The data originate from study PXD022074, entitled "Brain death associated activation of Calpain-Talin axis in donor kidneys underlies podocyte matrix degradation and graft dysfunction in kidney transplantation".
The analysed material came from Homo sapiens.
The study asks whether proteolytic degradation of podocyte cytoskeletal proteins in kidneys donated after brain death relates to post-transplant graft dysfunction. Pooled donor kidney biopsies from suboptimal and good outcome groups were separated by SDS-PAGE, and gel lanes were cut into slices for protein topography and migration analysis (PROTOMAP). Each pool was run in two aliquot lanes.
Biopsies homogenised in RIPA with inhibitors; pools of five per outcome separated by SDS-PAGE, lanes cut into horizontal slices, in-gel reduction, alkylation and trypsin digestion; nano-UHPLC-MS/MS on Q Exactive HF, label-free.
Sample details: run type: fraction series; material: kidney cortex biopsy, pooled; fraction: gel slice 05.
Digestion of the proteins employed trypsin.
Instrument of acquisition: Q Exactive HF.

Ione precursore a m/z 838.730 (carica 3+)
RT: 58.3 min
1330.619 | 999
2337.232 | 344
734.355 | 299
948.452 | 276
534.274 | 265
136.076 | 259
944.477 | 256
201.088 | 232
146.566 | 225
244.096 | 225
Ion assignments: 534.274 -> y4, 1330.619 -> y12, 734.355 -> y13 2+, 948.452 -> y17 2+, 201.088 -> b2
Match: AEDFGVLSPMHPNSVQGVDDMIR
Est. probability: 60%
Also possible: another sequence or form (40%)
Neutral mass: 2513.168 Da